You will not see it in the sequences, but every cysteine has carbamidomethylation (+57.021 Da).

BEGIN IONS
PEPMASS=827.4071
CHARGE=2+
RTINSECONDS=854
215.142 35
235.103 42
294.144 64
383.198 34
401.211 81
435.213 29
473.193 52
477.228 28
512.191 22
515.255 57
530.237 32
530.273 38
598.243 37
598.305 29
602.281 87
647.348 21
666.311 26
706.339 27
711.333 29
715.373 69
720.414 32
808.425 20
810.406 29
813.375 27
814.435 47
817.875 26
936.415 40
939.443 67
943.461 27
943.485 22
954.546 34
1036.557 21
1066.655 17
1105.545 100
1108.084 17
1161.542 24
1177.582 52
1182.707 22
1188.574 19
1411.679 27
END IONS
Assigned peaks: no assignments
Sequence: unidentified

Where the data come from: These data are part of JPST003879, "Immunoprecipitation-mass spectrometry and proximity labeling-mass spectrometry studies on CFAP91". The specimen is from Mus musculus. Sample details: method: nanoLC-MS/MS, timsTOF Pro. Enzyme: trypsin.